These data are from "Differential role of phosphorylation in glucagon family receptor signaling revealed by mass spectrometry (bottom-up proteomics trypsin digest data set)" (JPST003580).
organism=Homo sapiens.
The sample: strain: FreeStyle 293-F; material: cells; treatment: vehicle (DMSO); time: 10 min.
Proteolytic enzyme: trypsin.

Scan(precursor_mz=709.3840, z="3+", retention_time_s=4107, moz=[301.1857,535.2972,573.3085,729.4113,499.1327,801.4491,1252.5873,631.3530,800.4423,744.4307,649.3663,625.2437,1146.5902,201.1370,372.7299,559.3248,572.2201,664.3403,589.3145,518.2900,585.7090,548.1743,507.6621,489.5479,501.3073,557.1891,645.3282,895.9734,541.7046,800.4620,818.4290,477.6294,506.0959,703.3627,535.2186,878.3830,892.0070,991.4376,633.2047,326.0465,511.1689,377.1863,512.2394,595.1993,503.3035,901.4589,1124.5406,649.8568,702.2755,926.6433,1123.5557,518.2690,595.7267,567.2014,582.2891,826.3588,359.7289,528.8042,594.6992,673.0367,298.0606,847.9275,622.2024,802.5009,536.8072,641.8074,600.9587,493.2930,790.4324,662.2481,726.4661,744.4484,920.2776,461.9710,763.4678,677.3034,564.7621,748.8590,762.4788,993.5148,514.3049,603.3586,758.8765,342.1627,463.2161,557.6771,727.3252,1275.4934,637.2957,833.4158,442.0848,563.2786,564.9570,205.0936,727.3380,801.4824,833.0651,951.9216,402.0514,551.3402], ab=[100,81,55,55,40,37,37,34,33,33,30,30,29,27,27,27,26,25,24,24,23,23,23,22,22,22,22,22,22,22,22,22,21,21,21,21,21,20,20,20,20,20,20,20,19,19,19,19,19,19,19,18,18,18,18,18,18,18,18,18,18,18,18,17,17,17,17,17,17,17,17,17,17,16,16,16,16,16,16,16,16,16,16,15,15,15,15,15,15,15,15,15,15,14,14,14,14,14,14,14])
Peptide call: QVIH[Carbamidomethyl]LILEC[Carbamidomethyl]YADLSLPGK (0.20); or [Carbamidomethyl]-QVIHLILEC[Carbamidomethyl]YADLSLPGK (0.15)
Observed mass: 2125.130 Da
Explained peaks, assuming the first: 301.1857 is y3 | 535.2972 is b4 | 573.3085 is b9-H2O 2+ | 729.4113 is y7 | 1252.5873 is y11 | 631.3530 is b5-NH3 | 800.4423 is y8 | 1146.5902 is b9-NH3 | 501.3073 is y5 | 1123.5557 is y10 | 518.2690 is b4-NH3 | 847.9275 is b14-H2O 2+ | 493.2930 is b8-H2O 2+ | 744.4484 is b6-NH3 | 463.2161 is int. YADL